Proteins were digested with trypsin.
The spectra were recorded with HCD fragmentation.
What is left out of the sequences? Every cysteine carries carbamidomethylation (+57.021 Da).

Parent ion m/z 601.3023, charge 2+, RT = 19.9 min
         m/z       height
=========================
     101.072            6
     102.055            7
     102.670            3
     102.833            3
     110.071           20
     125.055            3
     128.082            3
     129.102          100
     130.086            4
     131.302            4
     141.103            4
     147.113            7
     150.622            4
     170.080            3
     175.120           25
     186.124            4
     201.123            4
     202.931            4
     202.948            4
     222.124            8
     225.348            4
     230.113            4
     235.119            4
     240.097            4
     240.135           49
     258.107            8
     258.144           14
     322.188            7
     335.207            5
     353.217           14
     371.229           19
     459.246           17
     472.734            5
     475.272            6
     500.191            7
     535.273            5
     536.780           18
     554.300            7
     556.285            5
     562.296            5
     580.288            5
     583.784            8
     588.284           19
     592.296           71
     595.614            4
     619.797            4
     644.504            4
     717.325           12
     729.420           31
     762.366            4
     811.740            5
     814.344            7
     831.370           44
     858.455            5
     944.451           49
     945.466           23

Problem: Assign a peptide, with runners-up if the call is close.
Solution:
1) EKLNEEHFR: 99%

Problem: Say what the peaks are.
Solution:
102.06,a1
110.07,Imm-H
175.12,y1
240.14,b2-H2O
258.14,b2
322.19,y2
353.22,b3-H2O
371.23,b3
459.25,y3
472.73,y7(2+)
536.78,y8(2+)
588.28,y4
592.30,prec-H2O(2+)
717.33,y5
814.34,y6-NH3
831.37,y6
944.45,y7